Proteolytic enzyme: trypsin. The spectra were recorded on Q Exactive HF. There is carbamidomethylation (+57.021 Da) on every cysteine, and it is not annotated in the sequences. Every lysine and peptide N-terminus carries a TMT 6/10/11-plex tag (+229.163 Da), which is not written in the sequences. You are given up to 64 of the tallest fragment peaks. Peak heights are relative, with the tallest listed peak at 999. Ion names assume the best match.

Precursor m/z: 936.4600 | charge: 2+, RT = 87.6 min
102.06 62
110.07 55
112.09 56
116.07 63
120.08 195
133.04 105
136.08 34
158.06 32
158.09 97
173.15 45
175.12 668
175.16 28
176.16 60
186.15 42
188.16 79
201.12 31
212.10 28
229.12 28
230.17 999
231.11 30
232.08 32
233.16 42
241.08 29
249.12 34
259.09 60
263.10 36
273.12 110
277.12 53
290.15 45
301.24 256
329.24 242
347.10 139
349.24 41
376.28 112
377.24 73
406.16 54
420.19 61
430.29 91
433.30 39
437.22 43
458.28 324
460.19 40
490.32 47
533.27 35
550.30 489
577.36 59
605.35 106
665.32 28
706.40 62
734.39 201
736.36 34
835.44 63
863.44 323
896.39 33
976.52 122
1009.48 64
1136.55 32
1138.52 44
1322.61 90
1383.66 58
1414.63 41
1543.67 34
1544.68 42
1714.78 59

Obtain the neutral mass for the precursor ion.
1870.905 Da, i.e. (m/z − 1.00728) × 2.

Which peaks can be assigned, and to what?
175.12 [y1] | 290.15 [y2] | 437.22 [y3] | 550.30 [y4] | 665.32 [y5] | 736.36 [y6] | 896.39 [y7] | 1009.48 [y8] | 1138.52 [y9] | 1414.63 [y11] | 1543.67 [y12] | 329.24 [b1] | 458.28 [b2] | 605.35 [b3] | 734.39 [b4] | 863.44 [b5] | 976.52 [b6] | 1136.55 [b7] | 1322.61 [b9] | 158.09 [y1-NH3] | 273.12 [y2-NH3] | 420.19 [y3-NH3] | 533.27 [y4-NH3] | 301.24 [a1] | 430.29 [a2] | 577.36 [a3] | 706.40 [a4] | 835.44 [a5] | 201.12 [int. DL-CO] | 229.12 [int. DL] | 232.08 [int. CA] | 241.08 [int. EE-H2O] | 249.12 [int. EF-CO] | 259.09 [int. EE] | 263.10 [int. FD] | 277.12 [int. EF] | 347.10 [int. CAD] | 406.16 [int. EFE] | 460.19 [int. LCAD] | 102.06 [immonium E] | 112.09 [immonium R-NH3] | 120.08 [immonium F] | 133.04 [immonium C(cam)] | 230.17 [whole tag] | 1544.68 [y12 M+1]

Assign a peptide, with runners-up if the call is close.
1. VEFEELCADLFDR (confident, 99%)

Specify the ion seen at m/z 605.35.
Assignment for m/z 605.35: b3, i.e. the first 3 residues (VEF), charge 1+.

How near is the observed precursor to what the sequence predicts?
We calculate m/z 936.4560, so the error is +4.3 ppm.

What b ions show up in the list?
b1, b2, b3, b4, b5, b6, b7 and b9.

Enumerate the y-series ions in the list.
y1, y2, y3, y4, y5, y6, y7, y8, y9, y11 and y12.